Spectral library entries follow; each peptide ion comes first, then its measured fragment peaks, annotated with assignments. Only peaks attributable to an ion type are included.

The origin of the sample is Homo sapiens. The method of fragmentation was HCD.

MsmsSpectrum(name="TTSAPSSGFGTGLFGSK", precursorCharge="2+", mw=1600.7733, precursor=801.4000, m_z=[120.081, 129.102, 130.086, 141.102, 143.118, 147.113, 169.098, 171.113, 175.108, 185.092, 203.103, 234.145, 261.158, 272.125, 291.168, 343.161, 438.234, 608.345, 621.313, 709.393, 766.411, 913.479, 970.501, 1057.536, 1144.564, 1223.603, 1241.619], y=[943, 937, 656, 131, 143, 456, 154, 174, 269, 614, 560, 127, 126, 999, 266, 374, 376, 241, 233, 162, 530, 178, 299, 352, 379, 178, 707], assignment=["immonium F", "y1-H2O", "y1-NH3", "int. AP-CO", "int. GL-CO", "y1", "int. AP", "int. GL", "a2", "b2-H2O", "b2", "y2", "int. LF", "b3-H2O", "y3", "b4-H2O", "y4", "y6", "y13^2", "y7", "y8", "y9", "y10", "y11", "y12", "y13-H2O", "y13"])
Reliability: high

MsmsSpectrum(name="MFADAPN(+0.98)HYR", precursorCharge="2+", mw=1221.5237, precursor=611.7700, m_z=[110.072, 120.082, 136.077, 169.098, 175.120, 251.122, 279.117, 334.142, 338.184, 350.154, 405.179, 475.243, 572.263, 590.272, 687.327, 758.358, 926.407, 944.424], y=[68, 615, 197, 37, 376, 650, 110, 103, 192, 49, 56, 999, 45, 227, 398, 215, 47, 134], assignment=["immonium H", "immonium F", "immonium Y", "int. AP", "y1", "a2", "b2", "int. FAD", "y2", "b3", "int. FADA", "y3", "y4-H2O", "y4", "y5", "y6", "y8-H2O", "y8"])
Reliability: very high

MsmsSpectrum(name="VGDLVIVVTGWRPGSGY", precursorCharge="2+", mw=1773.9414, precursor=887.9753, m_z=[129.102, 136.076, 159.092, 185.165, 201.123, 213.159, 272.124, 286.139, 312.228, 357.214, 385.208, 456.284, 466.264, 480.210, 484.277, 597.363, 636.307, 696.431, 822.390, 879.408, 980.457, 1079.525, 1178.596, 1291.679, 1295.754, 1390.755], y=[103, 85, 105, 141, 91, 156, 442, 195, 85, 353, 668, 203, 94, 297, 489, 307, 197, 141, 146, 604, 755, 954, 952, 999, 150, 120], assignment=["a2", "immonium Y", "immonium W", "int. LV-CO", "int. VT", "int. LV", "b3", "int. GDL", "int. VIV", "a4", "b4", "a5", "b5-H2O", "y5", "b5", "b6", "y6", "b7", "y7", "y8", "y9", "y10", "y11", "y12", "b12", "y13"])
Reliability: very high